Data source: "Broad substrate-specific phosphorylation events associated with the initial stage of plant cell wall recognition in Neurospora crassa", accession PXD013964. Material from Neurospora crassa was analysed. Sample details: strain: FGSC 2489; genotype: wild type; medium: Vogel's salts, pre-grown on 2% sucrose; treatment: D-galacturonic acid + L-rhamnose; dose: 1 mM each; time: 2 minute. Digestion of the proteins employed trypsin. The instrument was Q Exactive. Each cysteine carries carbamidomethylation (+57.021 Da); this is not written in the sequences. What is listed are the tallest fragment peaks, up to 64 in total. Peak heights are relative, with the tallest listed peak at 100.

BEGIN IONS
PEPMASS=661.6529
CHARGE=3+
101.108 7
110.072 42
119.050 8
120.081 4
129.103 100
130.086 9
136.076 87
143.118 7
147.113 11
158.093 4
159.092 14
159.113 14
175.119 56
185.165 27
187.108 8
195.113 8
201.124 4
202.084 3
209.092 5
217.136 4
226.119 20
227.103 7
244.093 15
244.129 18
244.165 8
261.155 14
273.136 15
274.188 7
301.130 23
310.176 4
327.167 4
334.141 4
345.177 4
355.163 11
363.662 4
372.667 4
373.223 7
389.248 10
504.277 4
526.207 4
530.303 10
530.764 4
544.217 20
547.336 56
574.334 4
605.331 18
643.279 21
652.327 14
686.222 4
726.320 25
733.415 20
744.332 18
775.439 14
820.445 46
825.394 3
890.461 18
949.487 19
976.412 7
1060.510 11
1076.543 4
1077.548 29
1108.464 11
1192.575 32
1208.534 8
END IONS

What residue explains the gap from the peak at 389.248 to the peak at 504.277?
Gap of 115.029 observed, consistent with residue mass 115.027 for aspartate (D).

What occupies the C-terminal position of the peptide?
The residue is lysine (K).

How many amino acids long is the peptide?
Residues: 18.

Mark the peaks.
147.113: y1 +K; 261.155: y2 +N; 389.248: y3 +K; 504.277: y4 +D; 605.331: y5 +T; 775.439: y7 +GI; 890.461: y8 +D; 1076.543: y10 +SV; 301.130: b2 +HY; 544.217: b5 +AGD; 643.279: b6 +V; 744.332: b7 +T; 372.667: b7++; 1208.534: b11; 129.103: y1-H2O; 130.086: y1-NH3; 244.129: y2-NH3; 526.207: b5-H2O; 726.320: b7-H2O; 363.662: b7-H2O++; 976.412: b9-H2O; 273.136: a2; 244.093: internal-AGD; 327.167: internal-TDK-H2O; 345.177: internal-TDK; 101.108: Imm-K; 110.072: Imm-H; 136.076: Imm-Y

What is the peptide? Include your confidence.
HYAGDVTYSVDGITDKNK (99%)

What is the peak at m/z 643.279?
The peak at m/z 643.279 is b6: the first 6 residues (HYAGDV), charge 1+.

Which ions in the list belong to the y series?
y1, y2, y3, y4, y5, y7, y8 and y10.